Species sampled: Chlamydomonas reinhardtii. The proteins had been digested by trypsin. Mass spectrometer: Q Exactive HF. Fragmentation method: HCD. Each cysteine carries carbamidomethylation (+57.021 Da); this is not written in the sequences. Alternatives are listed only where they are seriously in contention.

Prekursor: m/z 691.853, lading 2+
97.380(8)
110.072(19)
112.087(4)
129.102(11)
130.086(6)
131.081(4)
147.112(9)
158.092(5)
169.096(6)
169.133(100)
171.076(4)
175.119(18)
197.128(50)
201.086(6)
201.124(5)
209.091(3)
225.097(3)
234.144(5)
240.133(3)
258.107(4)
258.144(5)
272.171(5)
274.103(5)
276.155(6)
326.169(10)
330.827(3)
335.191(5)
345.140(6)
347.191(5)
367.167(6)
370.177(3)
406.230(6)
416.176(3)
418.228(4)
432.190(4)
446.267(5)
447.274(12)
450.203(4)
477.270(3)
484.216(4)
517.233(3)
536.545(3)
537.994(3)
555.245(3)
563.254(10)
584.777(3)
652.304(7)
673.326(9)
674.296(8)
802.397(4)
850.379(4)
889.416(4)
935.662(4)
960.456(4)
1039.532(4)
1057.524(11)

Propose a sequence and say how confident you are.
PVEPASTSHAATSK 0.99

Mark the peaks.
147.11 = y1 +K, 234.14 = y2 +S, 335.19 = y3 +T, 406.23 = y4 +A, 477.27 = y5 +A, 802.40 = y8 +TSH, 960.46 = y10 +AS, 1057.52 = y11 +P, 197.13 = b2 +PV, 326.17 = b3 +E, 129.10 = y1-H2O, 130.09 = y1-NH3, 584.78 = y12-H2O^2+, 169.13 = a2, 169.10 = int(PA), 225.10 = int(SH), 110.07 = imm. H